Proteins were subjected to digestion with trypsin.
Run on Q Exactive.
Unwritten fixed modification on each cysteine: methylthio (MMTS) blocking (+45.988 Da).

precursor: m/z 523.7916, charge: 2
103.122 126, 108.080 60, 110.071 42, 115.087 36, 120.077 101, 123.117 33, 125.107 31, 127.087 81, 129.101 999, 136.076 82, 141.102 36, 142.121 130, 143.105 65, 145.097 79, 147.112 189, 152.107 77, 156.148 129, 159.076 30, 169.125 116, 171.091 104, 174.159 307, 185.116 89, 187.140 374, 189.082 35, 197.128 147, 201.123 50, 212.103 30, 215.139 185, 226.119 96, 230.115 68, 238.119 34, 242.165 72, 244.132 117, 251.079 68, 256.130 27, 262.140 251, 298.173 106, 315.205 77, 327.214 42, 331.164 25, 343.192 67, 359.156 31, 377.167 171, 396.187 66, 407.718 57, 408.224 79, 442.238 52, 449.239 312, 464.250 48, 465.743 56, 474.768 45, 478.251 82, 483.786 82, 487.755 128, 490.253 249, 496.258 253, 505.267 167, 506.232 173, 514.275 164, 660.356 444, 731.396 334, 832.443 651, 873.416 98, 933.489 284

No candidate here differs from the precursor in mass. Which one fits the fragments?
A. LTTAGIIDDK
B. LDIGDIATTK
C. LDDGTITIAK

It is A, LTTAGIIDDK.

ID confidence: 99%
Annotated peaks:
* 129.101 = y1-18
* 147.112 = y1
* 197.128 = b2-18
* 212.103 = int. TAG-18
* 215.139 = b2
* 230.115 = int. TAG
* 244.132 = y2-18
* 262.140 = y2
* 298.173 = b3-18
* 331.164 = int. TTAG
* 359.156 = y3-18
* 377.167 = y3
* 407.718 = y8-18(2+)
* 490.253 = y4
* 660.356 = y6
* 731.396 = y7
* 832.443 = y8
* 933.489 = y9